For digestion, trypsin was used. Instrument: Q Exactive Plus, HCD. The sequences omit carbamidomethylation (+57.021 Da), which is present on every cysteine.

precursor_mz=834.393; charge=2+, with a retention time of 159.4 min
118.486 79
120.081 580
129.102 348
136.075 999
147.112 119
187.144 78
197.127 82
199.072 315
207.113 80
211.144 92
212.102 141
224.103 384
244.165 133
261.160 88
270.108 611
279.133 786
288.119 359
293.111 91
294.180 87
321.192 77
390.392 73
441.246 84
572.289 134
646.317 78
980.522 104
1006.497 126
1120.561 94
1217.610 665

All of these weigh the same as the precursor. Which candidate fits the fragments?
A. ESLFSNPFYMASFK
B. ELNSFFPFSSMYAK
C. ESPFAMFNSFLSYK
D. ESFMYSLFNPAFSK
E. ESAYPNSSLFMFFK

Answer: E

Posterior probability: 0.99
What each peak is:
136.075: imm Y
1217.610: y10
270.108: b3-H2O
120.081: imm F
288.119: b3
129.102: y1-H2O
199.072: b2-H2O
212.102: int(PN)
572.289: y4
1006.497: y8
147.112: y1
1120.561: y9
261.160: int(LF)
294.180: y2
441.246: y3
646.317: int(PNSSLF)